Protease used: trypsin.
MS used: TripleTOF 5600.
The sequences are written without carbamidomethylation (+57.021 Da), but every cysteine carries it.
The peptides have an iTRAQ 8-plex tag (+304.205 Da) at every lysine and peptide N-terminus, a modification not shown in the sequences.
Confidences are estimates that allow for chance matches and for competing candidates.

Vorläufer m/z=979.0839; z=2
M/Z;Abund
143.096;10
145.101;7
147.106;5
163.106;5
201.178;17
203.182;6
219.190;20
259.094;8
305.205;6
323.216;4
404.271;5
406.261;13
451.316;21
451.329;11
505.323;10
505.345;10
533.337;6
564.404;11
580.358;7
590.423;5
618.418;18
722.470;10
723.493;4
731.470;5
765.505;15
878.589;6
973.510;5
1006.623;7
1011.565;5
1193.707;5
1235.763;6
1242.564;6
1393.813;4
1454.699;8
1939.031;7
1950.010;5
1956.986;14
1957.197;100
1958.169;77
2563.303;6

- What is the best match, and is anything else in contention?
  TVLFLQNDGTLK
Conf.: near certain, 99%
Also possible: none

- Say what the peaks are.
  y(1) +K (451.316), y(2) +L (564.404), y(4) +GT (722.470), b(1) +T (406.261), b(2) +V (505.323), b(3) +L (618.418), b(6) +FLQ (1006.623), a(3) (590.423)

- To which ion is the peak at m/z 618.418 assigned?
  It is b(3) at m/z 618.418: the first 3 residues (TVL), charge 1+.